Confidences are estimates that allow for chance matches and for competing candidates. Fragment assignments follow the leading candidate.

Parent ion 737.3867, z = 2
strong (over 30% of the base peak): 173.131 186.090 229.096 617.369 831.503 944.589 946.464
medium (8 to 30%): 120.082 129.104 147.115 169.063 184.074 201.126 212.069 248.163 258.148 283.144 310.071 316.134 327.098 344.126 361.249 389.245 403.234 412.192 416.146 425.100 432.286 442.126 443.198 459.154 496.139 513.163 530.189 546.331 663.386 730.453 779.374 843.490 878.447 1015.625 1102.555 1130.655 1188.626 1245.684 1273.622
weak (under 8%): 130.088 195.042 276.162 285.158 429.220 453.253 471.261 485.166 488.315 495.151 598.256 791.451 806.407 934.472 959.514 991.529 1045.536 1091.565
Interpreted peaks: 129.104 is y1-H2O, 130.088 is y1-NH3, 147.115 is y1, 186.090 is int AN, 212.069 is b2-NH3, 229.096 is b2, 248.163 is y2, 327.098 is b3-NH3, 344.126 is b3, 361.249 is y3, 416.146 is int NDDA, 432.286 is y4, 442.126 is b4-NH3, 459.154 is b4, 513.163 is b5-NH3, 530.189 is b5, 546.331 is y5, 617.369 is y6, 730.453 is y7, 831.503 is y8, 944.589 is y9, 1015.625 is y10, 1130.655 is y11, 1245.684 is y12
Sequence: NNDDAITIANALTK
Confidence in the match: 90%
Modifications: none; Precursor error: +8.0 ppm; Matched intensity: 55%; Observed mass: 1472.759 Da
Probably co-isolated: SLGNGVDPMDVIEK [z=2] - 201.126 is b2, 258.148 is b3, 389.245 is y3, 488.315 is y4, 946.464 is y8, 1045.536 is y9, 1102.555 is y10, 1273.622 is y12

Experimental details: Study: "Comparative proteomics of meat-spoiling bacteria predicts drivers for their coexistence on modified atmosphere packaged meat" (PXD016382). Sample details: material: bacterial cells; medium: meat simulation medium; time: exponential growth phase. Digestion was done with trypsin. These are HCD spectra acquired on Q Exactive HF-X.